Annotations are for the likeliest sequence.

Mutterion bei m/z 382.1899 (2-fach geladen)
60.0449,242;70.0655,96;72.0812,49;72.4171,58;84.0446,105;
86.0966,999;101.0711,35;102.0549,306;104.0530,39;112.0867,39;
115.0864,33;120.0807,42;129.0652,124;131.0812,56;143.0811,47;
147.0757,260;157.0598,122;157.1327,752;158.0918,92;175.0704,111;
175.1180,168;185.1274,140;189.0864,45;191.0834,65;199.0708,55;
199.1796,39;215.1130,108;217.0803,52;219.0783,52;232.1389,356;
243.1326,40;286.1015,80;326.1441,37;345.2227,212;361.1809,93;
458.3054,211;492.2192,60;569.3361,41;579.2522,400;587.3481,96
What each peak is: 175.1180 (y1 +R), 232.1389 (y2 +G), 361.1809 (y3 +E), 492.2192 (y4 +M), 579.2522 (y5 +S), 185.1274 (b2 +AL), 158.0918 (y1-NH3), 215.1130 (y2-NH3), 157.1327 (a2), 191.0834 (int. SM-CO), 219.0783 (int. SM), 60.0449 (immonium S), 84.0446 (immonium E-H2O), 86.0966 (immonium L/I), 102.0549 (immonium E), 104.0530 (immonium M), 112.0867 (immonium R-NH3)
Rank 1: ALSMEGR
Confidence: 99%
Modified residues: none | Error: -5.5 ppm | Matched intensity: 67% | Bond coverage: 5 of 6 | Protein match: 3-isopropylmalate dehydratase large subunit (leuC, A0A0K2GK01) | Position in protein: 211-217 | Neutral mass: 762.365 Da

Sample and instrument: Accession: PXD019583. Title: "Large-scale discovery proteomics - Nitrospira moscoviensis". The specimen is from Nitrospira moscoviensis. The sample: run type: fraction series; strain: M-1; genome: NZ_CP011801.1; material: cells; medium: NOB mineral salts medium with nitrite; setting: membrane bioreactor, steady state; extract: soluble protein fraction, high pH reversed-phase fractionated; fraction: high pH fraction 2. The peptides result from digestion with trypsin. Acquisition was done on Q Exactive.